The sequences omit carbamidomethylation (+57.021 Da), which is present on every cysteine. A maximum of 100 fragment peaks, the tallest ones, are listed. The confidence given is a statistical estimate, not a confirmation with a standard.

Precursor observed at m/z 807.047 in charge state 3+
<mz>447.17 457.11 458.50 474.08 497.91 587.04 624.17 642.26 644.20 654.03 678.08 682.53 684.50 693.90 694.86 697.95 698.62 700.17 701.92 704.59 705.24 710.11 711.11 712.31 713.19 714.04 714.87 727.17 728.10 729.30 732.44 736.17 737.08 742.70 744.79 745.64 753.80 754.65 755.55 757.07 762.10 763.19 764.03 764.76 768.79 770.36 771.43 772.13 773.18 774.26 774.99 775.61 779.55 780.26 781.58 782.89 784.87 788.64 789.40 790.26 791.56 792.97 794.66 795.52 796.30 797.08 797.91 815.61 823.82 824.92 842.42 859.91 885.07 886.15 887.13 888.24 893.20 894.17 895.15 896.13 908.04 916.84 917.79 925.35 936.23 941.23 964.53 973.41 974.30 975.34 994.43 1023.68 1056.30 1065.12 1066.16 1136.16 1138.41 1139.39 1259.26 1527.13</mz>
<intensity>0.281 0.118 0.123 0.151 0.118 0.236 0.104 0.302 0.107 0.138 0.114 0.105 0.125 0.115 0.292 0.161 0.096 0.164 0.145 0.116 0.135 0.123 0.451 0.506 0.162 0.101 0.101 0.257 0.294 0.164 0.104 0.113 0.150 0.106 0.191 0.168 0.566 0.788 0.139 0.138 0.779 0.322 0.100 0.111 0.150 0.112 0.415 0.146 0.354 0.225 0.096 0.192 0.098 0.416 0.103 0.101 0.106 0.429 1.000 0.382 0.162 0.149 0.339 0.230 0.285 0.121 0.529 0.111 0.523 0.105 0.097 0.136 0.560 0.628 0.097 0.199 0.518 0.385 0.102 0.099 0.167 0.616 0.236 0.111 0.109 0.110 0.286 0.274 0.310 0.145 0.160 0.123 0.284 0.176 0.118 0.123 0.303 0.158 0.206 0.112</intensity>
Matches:
- ADTSVLGESGGGPPEATPGTSQFEK - firm
Calculated mass: 2418.1187 Da
Cleavages seen: 10 of 24
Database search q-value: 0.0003
Taxon: Ceratopteris richardii
Neutral mass: 2418.119 Da
Fragment matches: [(474.08, "b5+"), (587.04, "b6+"), (644.20, "b7+"), (694.86, "y13++"), (754.65, "b17-H2O++"), (773.18, "b8+"), (774.26, "b8+ 13C"), (780.26, "y16++"), (796.30, "y7+"), (823.82, "y17++"), (888.24, "y18++"), (893.20, "y8+"), (916.84, "y19++"), (973.41, "y20++"), (974.30, "b11+"), (975.34, "b11+ 13C"), (994.43, "y9+")]

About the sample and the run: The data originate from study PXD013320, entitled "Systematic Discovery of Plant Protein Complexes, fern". This one is from Ceratopteris richardii. The sample: run type: fraction series; material: frond extract; extract: native extract, size exclusion chromatography. Protein cleavage by trypsin. Instrument = Orbitrap Fusion. Fragment m/z values are accurate only to about 0.5.